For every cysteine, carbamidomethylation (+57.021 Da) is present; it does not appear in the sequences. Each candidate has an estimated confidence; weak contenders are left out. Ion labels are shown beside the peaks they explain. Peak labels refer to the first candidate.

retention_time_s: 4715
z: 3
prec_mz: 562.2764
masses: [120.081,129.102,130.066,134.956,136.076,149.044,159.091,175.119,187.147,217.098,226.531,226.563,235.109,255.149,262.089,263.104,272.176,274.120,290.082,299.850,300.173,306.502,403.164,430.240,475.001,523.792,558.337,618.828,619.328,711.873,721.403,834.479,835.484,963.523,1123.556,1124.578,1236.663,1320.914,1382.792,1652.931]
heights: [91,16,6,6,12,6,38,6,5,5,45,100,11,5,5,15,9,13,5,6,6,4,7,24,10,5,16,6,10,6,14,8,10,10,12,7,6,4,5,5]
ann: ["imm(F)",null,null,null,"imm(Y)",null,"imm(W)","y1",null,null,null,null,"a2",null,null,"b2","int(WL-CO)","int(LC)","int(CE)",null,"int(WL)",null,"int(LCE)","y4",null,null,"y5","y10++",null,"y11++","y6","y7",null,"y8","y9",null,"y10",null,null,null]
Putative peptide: FDWLCELYKPASR
Probability correct: 99%
Modified residues: only the fixed ones; Calculated monoisotopic mass: 1683.8079 Da; Precursor mass error: -0.3 ppm; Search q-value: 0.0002; Source protein: Obg-like ATPase 1 (DAEQUDRAFT_715835, A0A165MMD1); Residues: 71-83; Order taken from the database: F1-D2, P10-S12

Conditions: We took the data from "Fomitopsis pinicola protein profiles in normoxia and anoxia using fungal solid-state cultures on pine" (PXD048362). Derived from Fomitopsis pinicola. Proteins were subjected to digestion with trypsin. Instrument for these spectra: Orbitrap Exploris 480.